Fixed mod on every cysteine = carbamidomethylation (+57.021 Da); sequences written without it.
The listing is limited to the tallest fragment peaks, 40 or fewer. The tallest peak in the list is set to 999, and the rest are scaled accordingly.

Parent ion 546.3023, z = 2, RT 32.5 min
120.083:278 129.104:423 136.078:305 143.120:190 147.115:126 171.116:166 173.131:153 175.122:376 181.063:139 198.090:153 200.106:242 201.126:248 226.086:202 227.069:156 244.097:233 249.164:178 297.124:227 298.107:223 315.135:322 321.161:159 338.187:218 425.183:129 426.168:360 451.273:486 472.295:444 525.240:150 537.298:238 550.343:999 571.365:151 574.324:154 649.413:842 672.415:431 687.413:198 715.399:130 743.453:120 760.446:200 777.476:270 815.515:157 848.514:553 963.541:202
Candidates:
  QDAQVVLYR | 90%
Chemical formula: C48H78N14O15
Explained intensity: 65%
Bond coverage: 8 of 8
Annotated peaks:
- y1, 175.122
- y2, 338.187
- y3, 451.273
- y4, 550.343
- y5, 649.413
- y6, 777.476
- y7, 848.514
- y8, 963.541
- b2, 244.097
- b3, 315.135
- y2-NH3, 321.161
- y6-NH3, 760.446
- b2-H2O, 226.086
- b2-NH3, 227.069
- b3-H2O, 297.124
- b3-NH3, 298.107
- b4-H2O, 425.183
- b4-NH3, 426.168
- b5-NH3, 525.240
- precursor-H2O^2+, 537.298
- int. AQ, 200.106
- Imm-Y, 136.078

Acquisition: Material from Homo sapiens was analysed. Ion dissociation was performed by HCD.